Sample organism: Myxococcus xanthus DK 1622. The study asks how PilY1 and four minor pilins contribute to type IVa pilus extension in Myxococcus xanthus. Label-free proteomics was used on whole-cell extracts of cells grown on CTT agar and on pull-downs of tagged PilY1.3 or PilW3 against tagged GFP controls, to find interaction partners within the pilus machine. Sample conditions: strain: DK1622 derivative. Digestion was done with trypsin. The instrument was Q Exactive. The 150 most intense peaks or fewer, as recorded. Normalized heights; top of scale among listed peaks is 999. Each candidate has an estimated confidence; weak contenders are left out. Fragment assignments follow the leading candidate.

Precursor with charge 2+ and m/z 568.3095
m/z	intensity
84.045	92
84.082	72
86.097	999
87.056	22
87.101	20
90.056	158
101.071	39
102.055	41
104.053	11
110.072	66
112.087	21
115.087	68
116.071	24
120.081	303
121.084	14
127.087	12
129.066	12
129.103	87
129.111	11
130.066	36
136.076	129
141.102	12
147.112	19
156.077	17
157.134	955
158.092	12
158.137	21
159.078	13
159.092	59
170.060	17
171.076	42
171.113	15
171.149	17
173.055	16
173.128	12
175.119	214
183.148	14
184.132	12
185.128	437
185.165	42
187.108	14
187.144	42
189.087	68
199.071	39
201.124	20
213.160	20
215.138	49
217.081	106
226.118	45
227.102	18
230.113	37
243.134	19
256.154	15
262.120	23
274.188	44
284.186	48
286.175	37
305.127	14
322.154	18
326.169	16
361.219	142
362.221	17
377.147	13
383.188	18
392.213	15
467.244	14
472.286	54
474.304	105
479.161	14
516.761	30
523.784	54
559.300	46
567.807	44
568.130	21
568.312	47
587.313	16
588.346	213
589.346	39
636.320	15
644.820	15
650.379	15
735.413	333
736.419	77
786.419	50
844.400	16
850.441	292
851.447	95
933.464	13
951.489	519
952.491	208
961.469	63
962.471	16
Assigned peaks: 86.097 -> immonium L/I, 157.134 -> a2, 951.489 -> y8, 185.128 -> b2, 735.413 -> y6, 120.081 -> immonium F, 850.441 -> y7, 175.119 -> y1, 588.346 -> y5, 952.491 -> y8 isotope, 361.219 -> y3, 217.081 -> internal TD, 474.304 -> y4, 851.447 -> y7 isotope, 736.419 -> y6 isotope, 189.087 -> internal TD-CO, 523.784 -> y9-H2O++, 215.138 -> internal LT, 568.312 -> prec++, 559.300 -> prec-H2O++, 274.188 -> y2, 187.144 -> internal LT-CO, 589.346 -> y5 isotope, 199.071 -> internal TD-H2O, 286.175 -> b3, 262.120 -> internal FN, 87.056 -> immonium N, 158.137 -> a2 isotope, 112.087 -> immonium R-NH3, 201.124 -> internal LS, 87.101 -> immonium L/I isotope, 383.188 -> b4-H2O, 362.221 -> y3 isotope, 187.108 -> internal SV, 121.084 -> immonium F isotope, 467.244 -> y8-H2O++, 377.147 -> internal DFN, 158.092 -> y1-NH3, 173.128 -> internal LS-CO
Leading candidate: ALTDFNLSVR [99%]
PTMs: none
Elemental formula: C50H82N14O16
Calculated monoisotopic mass: 1134.6033 Da
Explained intensity: 76%
Taxon: Myxococcus xanthus
Residues whose order the peaks leave open: A1-L2